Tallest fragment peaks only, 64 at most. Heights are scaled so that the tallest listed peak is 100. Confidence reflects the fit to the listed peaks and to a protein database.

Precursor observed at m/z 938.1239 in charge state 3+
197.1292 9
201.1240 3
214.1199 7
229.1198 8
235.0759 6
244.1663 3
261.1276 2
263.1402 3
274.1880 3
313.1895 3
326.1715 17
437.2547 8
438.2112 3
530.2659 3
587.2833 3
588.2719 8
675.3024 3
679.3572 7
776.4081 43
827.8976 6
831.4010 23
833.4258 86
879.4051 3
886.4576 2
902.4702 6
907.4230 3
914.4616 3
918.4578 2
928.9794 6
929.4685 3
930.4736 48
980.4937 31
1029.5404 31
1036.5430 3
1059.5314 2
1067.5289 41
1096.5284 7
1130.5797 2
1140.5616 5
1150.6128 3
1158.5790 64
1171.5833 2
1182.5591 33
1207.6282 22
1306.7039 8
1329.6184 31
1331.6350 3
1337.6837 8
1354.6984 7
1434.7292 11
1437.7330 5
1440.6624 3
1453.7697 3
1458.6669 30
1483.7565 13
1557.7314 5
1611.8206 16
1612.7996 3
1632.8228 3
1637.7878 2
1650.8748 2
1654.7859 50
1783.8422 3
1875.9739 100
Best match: KNAESGPFVVEPVEFDSFGPNQYVR
Confidence in the match: 99%
Modifications: none
Theoretical neutral mass: 2811.3504 Da
Error: -0.2 ppm
Explained intensity: 73%
Cleavages seen: 17 of 24
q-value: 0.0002
Organism: Sordaria macrospora
Measured neutral mass: 2811.350 Da
Ion assignments:
197.1292 9 int. PV
201.1240 3 int. VE-CO
214.1199 7 ?
229.1198 8 int. VE
235.0759 6 ?
244.1663 3 ?
261.1276 2 ?
263.1402 3 int. YV
274.1880 3 y2
313.1895 3 ?
326.1715 17 int. VEP
437.2547 8 y3
438.2112 3 ?
530.2659 3 b5
587.2833 3 b6
588.2719 8 int. PVEFD
675.3024 3 int. PVEFDS
679.3572 7 y5
776.4081 43 y6
827.8976 6 y14++
831.4010 23 b8
833.4258 86 y7
879.4051 3 ?
886.4576 2 ?
902.4702 6 a9
907.4230 3 ?
914.4616 3 ?
918.4578 2 ?
928.9794 6 ?
929.4685 3 ?
930.4736 48 b9
980.4937 31 y8
1029.5404 31 b10
1036.5430 3 ?
1059.5314 2 ?
1067.5289 41 y9
1096.5284 7 ?
1130.5797 2 a11
1140.5616 5 b11-H2O
1150.6128 3 ?
1158.5790 64 b11
1171.5833 2 ?
1182.5591 33 y10
1207.6282 22 ?
1306.7039 8 ?
1329.6184 31 y11
1331.6350 3 ?
1337.6837 8 b13-NH3
1354.6984 7 b13
1434.7292 11 ?
1437.7330 5 ?
1440.6624 3 y12-H2O
1453.7697 3 ?
1458.6669 30 y12
1483.7565 13 b14
1557.7314 5 y13
1611.8206 16 ?
1612.7996 3 b15-H2O
1632.8228 3 ?
1637.7878 2 y14-NH3
1650.8748 2 ?
1654.7859 50 y14
1783.8422 3 y15
1875.9739 100 ?

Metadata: The sample under study is from Sordaria macrospora. The proteins underwent trypsin digestion. The mass spectrometer was Q Exactive HF. Note that fragments of known charge are reported as if singly charged.